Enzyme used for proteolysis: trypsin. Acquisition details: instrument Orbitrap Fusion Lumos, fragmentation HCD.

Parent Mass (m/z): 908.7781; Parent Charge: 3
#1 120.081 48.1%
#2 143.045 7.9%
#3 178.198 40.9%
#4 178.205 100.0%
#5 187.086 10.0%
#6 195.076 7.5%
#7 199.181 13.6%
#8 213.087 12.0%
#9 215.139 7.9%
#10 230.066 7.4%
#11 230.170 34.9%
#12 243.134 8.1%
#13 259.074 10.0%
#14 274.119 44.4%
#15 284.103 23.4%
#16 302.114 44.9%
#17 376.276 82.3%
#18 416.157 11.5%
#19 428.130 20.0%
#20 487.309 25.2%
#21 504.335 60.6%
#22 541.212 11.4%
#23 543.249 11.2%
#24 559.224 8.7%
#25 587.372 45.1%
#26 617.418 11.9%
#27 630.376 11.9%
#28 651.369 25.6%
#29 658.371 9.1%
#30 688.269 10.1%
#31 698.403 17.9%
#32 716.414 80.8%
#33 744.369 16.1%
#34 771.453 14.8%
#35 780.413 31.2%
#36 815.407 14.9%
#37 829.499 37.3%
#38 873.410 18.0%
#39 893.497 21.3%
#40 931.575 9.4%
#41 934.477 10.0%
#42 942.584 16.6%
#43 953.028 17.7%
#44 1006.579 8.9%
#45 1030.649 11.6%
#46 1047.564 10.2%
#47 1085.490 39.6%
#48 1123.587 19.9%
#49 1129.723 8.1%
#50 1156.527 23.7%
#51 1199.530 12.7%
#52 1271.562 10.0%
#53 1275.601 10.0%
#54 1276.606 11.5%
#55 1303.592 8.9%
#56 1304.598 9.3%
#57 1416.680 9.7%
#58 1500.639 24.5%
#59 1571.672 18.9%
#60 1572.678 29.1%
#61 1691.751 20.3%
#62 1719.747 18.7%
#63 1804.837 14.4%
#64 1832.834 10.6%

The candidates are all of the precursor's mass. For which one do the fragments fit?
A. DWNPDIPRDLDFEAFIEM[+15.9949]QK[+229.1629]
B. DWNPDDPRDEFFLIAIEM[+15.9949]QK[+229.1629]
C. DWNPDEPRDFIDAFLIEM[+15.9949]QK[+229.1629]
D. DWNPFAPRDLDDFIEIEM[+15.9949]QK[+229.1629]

C; DWNPDEPRDFIDAFLIEM[+15.9949]QK[+229.1629]. Matched b and y ions stand at 7 for A, 7 for B, 10 for C and 7 for D.

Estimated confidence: confident
Peak labels:
376.276 → y1 +K[+229.1629]
504.335 → y2 +Q
651.369 → y3 +M[+15.9949]
780.413 → y4 +E
893.497 → y5 +I
1006.579 → y6 +L
302.114 → b2 +DW
416.157 → b3 +N
1500.639 → b12
1571.672 → b13 +A
487.309 → y2-17
587.372 → y3-64
716.414 → y4-64
829.499 → y5-64
942.584 → y6-64
284.103 → b2-18
274.119 → a2
744.369 → internal-PRDFID
120.081 → immonium F
230.170 → tag ion
1572.678 → b13 iso1